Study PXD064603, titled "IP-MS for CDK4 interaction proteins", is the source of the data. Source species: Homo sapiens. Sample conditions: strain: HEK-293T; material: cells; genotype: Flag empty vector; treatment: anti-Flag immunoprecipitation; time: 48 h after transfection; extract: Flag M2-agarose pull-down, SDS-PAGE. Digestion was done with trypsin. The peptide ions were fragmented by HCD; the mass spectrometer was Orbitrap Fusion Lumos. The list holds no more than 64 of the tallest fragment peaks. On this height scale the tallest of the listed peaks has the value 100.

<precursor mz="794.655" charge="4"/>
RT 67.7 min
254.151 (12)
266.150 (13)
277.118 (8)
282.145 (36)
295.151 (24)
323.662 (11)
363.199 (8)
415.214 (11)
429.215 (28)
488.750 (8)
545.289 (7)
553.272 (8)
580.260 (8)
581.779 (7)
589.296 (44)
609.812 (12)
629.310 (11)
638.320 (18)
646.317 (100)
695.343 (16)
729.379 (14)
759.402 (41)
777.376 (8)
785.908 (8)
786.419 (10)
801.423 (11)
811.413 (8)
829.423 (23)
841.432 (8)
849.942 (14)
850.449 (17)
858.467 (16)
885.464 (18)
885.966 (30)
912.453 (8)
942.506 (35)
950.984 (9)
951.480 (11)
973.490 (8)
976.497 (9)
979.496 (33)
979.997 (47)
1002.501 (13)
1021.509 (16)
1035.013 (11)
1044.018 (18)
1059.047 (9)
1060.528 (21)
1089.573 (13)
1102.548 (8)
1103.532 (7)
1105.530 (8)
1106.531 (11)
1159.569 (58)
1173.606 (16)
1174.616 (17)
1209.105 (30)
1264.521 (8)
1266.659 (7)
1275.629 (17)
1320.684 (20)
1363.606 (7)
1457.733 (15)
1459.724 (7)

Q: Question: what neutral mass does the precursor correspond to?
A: It is 3174.591 Da, since (m/z − 1.00728) × 4 gives that value.

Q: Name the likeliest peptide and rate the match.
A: IPDRPYSLFEGMAGAIHFLSDVLGPETSR
Estimated probability: 99%

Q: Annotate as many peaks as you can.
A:
277.12: FE internal
295.15: y(5)++
323.66: y(6)++
363.20: y(3)
415.21: b(7)++
545.29: b(9)++
589.30: y(5)
609.81: b(10)++
638.32: b(11)++
646.32: y(6)
729.38: y(13)++
759.40: y(7)
785.91: y(14)++
801.42: a(7)
811.41: b(7)-H2O
829.42: b(7)
849.94: y(16)++
850.45: y(16)++ isotope
858.47: y(8)
885.46: y(17)++
885.97: y(17)++ isotope
942.51: b(8)
950.98: y(18)++
951.48: y(18)++ isotope
973.49: y(9)
979.50: y(19)++
980.00: y(19)++ isotope
1021.51: y(28)+++
1035.01: y(20)-H2O++
1044.02: y(20)++
1060.53: y(10)
1089.57: b(9)
1159.57: b(21)++
1173.61: y(11)
1174.62: y(11) isotope
1209.11: b(22)++
1275.63: b(11)
1320.68: y(12)
1457.73: y(13)

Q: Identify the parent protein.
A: LanC-like protein 2 (LANCL2, Q9NS86), residues 410 to 438.

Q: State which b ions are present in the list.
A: b7, b8, b9, b10, b11, b21 and b22.